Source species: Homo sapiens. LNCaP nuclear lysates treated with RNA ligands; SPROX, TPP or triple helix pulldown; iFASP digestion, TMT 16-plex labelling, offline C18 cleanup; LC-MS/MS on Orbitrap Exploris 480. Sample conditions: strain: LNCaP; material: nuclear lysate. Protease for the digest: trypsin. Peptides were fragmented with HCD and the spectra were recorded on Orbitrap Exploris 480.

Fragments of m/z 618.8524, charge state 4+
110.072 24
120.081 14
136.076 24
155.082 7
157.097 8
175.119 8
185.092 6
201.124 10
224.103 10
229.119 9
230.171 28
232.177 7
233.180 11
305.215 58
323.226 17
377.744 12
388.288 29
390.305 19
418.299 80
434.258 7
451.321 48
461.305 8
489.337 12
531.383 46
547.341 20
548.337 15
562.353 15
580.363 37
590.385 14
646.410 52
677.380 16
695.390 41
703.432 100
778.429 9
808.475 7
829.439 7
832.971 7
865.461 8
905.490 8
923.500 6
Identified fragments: 155.082 -> internal-GP, 157.097 -> internal-PS-CO, 185.092 -> internal-PS, 201.124 -> internal-LD-CO, 229.119 -> internal-LD, 305.215 -> cleaved tag, 390.305 -> a1, 418.299 -> b1, 451.321 -> y1, 531.383 -> b2, 548.337 -> internal-K(tmtpro)D, 562.353 -> y2-H2O, 580.363 -> y2, 646.410 -> b3, 677.380 -> y3-H2O, 695.390 -> y3, 703.432 -> b4, 778.429 -> internal-TEK(tmtpro)D, 808.475 -> y4, 832.971 -> b10++, 905.490 -> y5-H2O, 923.500 -> y5
Potential peptides: {"(tmtpro)-LLDGPSTEK(tmtpro)DLDEK(tmtpro)": 0.99}
Mods: a TMTpro tag on the N-terminus, a TMTpro tag on K9 and a TMTpro tag on K14; Precursor error: -5.5 ppm; Intensity explained: 70%; Taxon: Homo sapiens; Measured neutral mass: 2471.380 Da; Residues whose order the peaks leave open: P5-K9